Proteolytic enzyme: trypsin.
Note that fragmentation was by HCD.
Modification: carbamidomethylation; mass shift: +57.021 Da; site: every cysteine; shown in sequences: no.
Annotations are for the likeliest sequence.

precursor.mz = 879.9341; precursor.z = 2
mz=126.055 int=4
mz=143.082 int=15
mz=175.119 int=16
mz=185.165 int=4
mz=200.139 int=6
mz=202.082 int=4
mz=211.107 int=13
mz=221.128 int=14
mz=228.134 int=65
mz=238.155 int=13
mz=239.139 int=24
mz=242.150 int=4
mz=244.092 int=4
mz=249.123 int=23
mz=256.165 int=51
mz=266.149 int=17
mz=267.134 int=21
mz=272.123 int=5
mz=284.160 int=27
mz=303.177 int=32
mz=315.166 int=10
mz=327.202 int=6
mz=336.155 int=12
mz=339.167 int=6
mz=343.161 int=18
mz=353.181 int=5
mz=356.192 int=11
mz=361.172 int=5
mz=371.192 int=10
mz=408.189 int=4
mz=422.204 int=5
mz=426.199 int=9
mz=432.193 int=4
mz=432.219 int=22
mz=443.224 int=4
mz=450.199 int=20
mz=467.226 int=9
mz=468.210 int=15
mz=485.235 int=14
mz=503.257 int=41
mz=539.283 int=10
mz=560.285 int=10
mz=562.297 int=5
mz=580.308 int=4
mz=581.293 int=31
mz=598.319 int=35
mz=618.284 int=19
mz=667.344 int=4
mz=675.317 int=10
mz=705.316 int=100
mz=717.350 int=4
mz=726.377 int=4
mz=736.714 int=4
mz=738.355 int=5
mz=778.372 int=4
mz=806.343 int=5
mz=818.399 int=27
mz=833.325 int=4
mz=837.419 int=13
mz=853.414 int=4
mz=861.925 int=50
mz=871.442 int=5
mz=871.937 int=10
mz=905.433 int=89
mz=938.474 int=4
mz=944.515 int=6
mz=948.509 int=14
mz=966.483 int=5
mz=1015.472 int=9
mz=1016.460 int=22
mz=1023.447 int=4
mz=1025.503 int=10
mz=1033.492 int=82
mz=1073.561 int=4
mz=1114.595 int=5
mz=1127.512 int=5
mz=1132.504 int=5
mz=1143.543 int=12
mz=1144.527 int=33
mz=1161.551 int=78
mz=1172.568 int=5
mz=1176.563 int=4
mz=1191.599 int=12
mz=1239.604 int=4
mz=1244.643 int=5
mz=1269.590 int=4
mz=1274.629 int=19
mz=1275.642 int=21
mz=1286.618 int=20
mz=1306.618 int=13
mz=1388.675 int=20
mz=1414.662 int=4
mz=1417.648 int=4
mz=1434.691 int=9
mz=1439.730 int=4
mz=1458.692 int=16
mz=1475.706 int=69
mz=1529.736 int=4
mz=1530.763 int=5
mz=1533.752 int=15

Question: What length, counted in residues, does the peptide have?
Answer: 15 residues.

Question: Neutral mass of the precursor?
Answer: 1757.854 Da [(m/z − 1.00728) × 2].

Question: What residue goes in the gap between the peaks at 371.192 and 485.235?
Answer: gap=114.043; residue=asparagine (N); residue mass=114.043

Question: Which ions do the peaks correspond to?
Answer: 175.119 is y1, 303.177 is y2, 432.219 is y3, 503.257 is y4, 618.284 is y5, 705.316 is y6, 818.399 is y7, 905.433 is y8, 1033.492 is y9, 1161.551 is y10, 1274.629 is y11, 1388.675 is y12, 1475.706 is y13, 738.355 is y13++, 284.160 is b2, 371.192 is b3, 485.235 is b4, 598.319 is b5, 726.377 is b6, 1015.472 is y9-H2O, 1016.460 is y9-NH3, 1143.543 is y10-H2O, 1144.527 is y10-NH3, 1458.692 is y13-NH3, 266.149 is b2-H2O, 267.134 is b2-NH3, 353.181 is b3-H2O, 467.226 is b4-H2O, 468.210 is b4-NH3, 580.308 is b5-H2O, 581.293 is b5-NH3, 143.082 is a1, 256.165 is a2, 200.139 is int NL-CO, 202.082 is int SN, 228.134 is int NL, 242.150 is int LQ, 315.166 is int ISN, 356.192 is int NLQ, 443.224 is int SNLQ, 1275.642 is y11 iso1

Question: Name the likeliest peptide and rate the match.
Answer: [Acetyl]-QISNLQQSISDAEQR, 99%

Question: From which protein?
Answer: Keratin, type II cytoskeletal 1 (KRT1, P04264), residues 418 to 432.